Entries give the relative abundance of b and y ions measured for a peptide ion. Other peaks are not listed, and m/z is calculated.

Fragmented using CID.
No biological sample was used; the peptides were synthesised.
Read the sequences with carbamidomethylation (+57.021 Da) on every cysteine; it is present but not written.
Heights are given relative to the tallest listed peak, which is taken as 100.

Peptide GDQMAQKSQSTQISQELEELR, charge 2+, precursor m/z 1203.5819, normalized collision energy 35
417.246	7	y3+
432.155	3	b4+
503.192	7	b5+
546.288	10	y4+
631.250	11	b6+
659.372	19	y5+
759.345	6	b7+
788.415	18	y6+
809.878	4	b15++
846.377	11	b8+
888.460	17	y15++
916.473	14	y7+
952.490	11	y16++
974.436	14	b9+
988.008	26	y17++
1003.505	100	y8+
1053.528	17	y18++
1061.468	7	b10+
1116.589	39	y9+
1117.558	99	y19++
1162.516	6	b11+
1175.071	1	y20++
1244.648	21	y10+
1290.574	8	b12+
1345.696	31	y11+
1403.658	22	b13+
1432.728	51	y12+
1490.690	4	b14+
1560.786	26	y13+
1618.749	7	b15+
1647.818	92	y14+
1747.792	8	b16+
1775.913	21	y15+
1860.876	4	b17+
1903.972	6	y16+
1975.009	3	y17+
1989.918	6	b18+

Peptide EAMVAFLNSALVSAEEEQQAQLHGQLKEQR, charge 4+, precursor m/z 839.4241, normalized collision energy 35
412.898	5	y10+++
649.301	1	b6+
762.385	1	b7+
774.400	1	y20+++
798.079	2	y21+++
827.089	2	y22+++
865.104	16	y23+++
902.798	24	y24+++
951.821	40	y25+++
975.985	100	y16++
1008.523	23	y27+++
1052.203	5	y28+++
1055.020	7	y18++
1104.554	5	y19++
1161.096	4	y20++
1240.130	1	y22++
1297.152	1	y23++

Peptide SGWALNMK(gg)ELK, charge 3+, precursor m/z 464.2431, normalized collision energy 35
145.061	5	b2+
147.113	3	y1+
260.197	8	y2+
316.192	2	y4++
331.140	12	b3+
381.713	6	y5++
389.239	6	y3+
402.177	9	b4+
438.734	16	y6++
495.276	16	y7++
501.745	1	b8++
515.261	5	b5+
530.795	64	y8++
566.266	37	b9++
622.808	7	b10++
623.834	100	y9++
629.304	5	b6+
631.377	11	y4+
652.345	10	y10++
762.418	5	y5+
876.461	3	y6+
989.545	2	y7+

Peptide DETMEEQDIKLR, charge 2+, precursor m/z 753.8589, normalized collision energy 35
245.077	7	b2+
288.203	13	y2+
346.124	17	b3+
416.298	27	y3+
451.259	2	y7++
477.165	3	b4+
515.780	8	y8++
529.382	52	y4+
581.300	32	y9++
606.208	9	b5+
631.824	100	y10++
644.409	27	y5+
666.803	1	b11++
696.345	54	y11++
735.250	45	b6+
772.468	40	y6+
863.309	4	b7+
901.510	70	y7+
978.336	15	b8+
1030.553	63	y8+
1091.420	10	b9+
1161.593	21	y9+
1262.641	10	y10+
1332.599	13	b11+

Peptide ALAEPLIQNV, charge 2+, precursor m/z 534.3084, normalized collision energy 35
185.128	4	b2+
232.129	9	y2+
256.166	7	b3+
360.188	67	y3+
385.208	73	b4+
473.272	13	y4+
482.261	3	b5+
595.345	13	b6+
683.409	100	y6+
708.429	94	b7+
812.451	7	y7+
836.488	21	b8+
883.488	4	y8+
950.531	7	b9+

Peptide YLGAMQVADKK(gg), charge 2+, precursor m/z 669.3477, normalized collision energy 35
261.156	5	y1+
277.155	20	b2+
334.176	22	b3+
389.251	100	y2+
401.725	5	y6++
405.213	15	b4+
467.245	6	y7++
502.763	6	y8++
504.278	53	y3+
531.274	93	y9++
536.254	16	b5+
575.315	79	y4+
587.816	17	y10++
674.383	9	y5+
763.381	25	b7+
802.442	40	y6+
834.418	15	b8+
933.482	66	y7+
949.445	49	b9+
1004.519	19	y8+
1061.541	79	y9+
1077.540	1	b10+
1174.625	9	y10+